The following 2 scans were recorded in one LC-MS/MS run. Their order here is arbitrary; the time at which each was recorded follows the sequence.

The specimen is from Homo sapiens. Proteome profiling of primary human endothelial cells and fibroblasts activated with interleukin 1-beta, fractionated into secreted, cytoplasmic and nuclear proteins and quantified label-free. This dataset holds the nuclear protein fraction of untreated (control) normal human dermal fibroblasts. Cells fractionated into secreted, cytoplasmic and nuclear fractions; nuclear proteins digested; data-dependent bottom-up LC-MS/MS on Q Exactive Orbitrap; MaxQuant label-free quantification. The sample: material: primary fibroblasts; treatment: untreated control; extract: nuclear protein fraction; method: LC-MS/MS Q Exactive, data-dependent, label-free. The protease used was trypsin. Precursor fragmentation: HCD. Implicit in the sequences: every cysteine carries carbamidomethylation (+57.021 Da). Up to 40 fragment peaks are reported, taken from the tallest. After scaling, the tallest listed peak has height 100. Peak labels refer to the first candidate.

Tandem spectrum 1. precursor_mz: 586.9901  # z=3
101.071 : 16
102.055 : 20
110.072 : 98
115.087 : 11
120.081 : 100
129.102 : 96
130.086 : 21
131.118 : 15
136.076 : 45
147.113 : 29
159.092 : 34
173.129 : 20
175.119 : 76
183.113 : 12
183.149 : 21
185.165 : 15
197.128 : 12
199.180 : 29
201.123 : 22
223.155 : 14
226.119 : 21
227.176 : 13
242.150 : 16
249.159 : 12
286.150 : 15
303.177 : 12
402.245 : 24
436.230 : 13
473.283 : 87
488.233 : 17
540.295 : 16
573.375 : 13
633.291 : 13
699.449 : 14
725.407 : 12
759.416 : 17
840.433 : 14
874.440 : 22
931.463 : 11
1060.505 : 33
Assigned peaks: 175.119 y1; 303.177 y2; 402.245 y3; 473.283 y4; 699.449 y6; 242.150 b2; 759.416 b6; 874.440 b7; 931.463 b8; 1060.505 b9; 286.150 y2-NH3; 101.071 imm. Q; 102.055 imm. E; 120.081 imm. F
Candidate peptides: {"LQFRDVN(deam)GELIAVQR": 0.99}
RT (min): 114.5

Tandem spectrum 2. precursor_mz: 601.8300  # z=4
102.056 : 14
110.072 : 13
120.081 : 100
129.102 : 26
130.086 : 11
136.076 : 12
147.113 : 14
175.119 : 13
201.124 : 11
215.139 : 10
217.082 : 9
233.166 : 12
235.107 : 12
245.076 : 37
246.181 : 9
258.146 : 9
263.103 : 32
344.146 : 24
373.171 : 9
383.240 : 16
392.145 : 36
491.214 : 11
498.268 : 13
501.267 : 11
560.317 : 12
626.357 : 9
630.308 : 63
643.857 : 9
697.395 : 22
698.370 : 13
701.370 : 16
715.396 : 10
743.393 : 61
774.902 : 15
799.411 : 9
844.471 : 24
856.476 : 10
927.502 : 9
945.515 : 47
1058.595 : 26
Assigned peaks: 147.113 y1; 246.181 y2; 383.240 y3; 498.268 y4; 626.357 y5; 697.395 y6; 844.471 y7; 945.515 y8; 1058.595 y9; 643.857 y11^2; 701.370 y12^2; 774.902 y13^2; 258.146 b2; 501.267 b5; 630.308 b6; 743.393 b7; 856.476 b8; 129.102 y1-H2O; 130.086 y1-NH3; 927.502 y8-H2O; 715.396 a7; 215.139 int. LT; 217.082 int. DE-CO; 235.107 int. FD-CO; 245.076 int. DE; 263.103 int. FD; 344.146 int. DEV; 373.171 int. ETAA; 392.145 int. FDE; 491.214 int. FDEV; 102.056 imm. E; 110.072 imm. H; 120.081 imm. F
Candidate peptides: {"KETAAEILFDEVLTFAKDHVK": 0.90}
RT (min): 226.9